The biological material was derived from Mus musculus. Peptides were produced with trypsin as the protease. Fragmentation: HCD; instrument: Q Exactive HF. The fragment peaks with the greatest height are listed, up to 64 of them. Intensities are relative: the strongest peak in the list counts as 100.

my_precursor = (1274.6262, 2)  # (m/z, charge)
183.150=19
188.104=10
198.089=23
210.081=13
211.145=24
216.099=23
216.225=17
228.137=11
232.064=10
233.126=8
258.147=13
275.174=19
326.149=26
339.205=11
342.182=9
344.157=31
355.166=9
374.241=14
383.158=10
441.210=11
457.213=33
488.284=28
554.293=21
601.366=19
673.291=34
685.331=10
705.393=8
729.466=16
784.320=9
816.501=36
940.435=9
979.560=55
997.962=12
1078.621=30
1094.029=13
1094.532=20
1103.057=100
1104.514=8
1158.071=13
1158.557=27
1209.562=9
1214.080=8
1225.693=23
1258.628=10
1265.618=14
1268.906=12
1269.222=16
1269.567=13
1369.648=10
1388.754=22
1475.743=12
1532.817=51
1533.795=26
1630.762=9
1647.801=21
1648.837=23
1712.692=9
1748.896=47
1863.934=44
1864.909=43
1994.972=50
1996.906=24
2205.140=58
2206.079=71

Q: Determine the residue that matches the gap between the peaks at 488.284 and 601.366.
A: A gap of 113.082 fits leucine or isoleucine (L/I), residue mass 113.084.

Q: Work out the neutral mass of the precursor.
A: Multiplying (m/z − 1.00728) by 2 gives a neutral mass of 2547.238 Da.

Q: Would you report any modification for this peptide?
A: Nope.

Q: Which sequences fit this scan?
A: NTQPIMDTDGSYFVYSKLNVQK
Assignment confidence: 99%
Other candidates: -

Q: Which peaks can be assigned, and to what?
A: 183.150 [int(PI-CO)]; 188.104 [a2]; 198.089 [b2-H2O]; 211.145 [int(PI)]; 216.099 [b2]; 228.137 [int(LN)]; 258.147 [y2-NH3]; 275.174 [y2]; 326.149 [b3-H2O]; 339.205 [int(QPI)]; 344.157 [b3]; 374.241 [y3]; 441.210 [b4]; 457.213 [int(PIMD)]; 488.284 [y4]; 554.293 [b5]; 601.366 [y5]; 673.291 [int(PIMDTD)]; 685.331 [b6]; 729.466 [y6]; 816.501 [y7]; 979.560 [y8]; 1078.621 [y9]; 1094.029 [y19-H2O^2+]; 1094.532 [y19-NH3^2+]; 1103.057 [y19^2+]; 1158.071 [y20-H2O^2+]; 1158.557 [y20-NH3^2+]; 1225.693 [y10]; 1265.618 [precursor-H2O^2+]; 1388.754 [y11]; 1532.817 [y13]; 1748.896 [y15]; 1863.934 [y16]; 1994.972 [y17]

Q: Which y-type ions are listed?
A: y2, y3, y4, y5, y6, y7, y8, y9, y10, y11, y13, y15, y16, y17 and y19.

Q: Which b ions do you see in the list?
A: b2, b3, b4, b5 and b6.

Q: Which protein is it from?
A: Anti-H5N1 hemagglutinin monoclonal anitbody H5M9 heavy chain (U5LP42), residues 409 to 430 (other genes whose proteins hold it: 3).

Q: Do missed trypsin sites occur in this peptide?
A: 1 missed: after K17.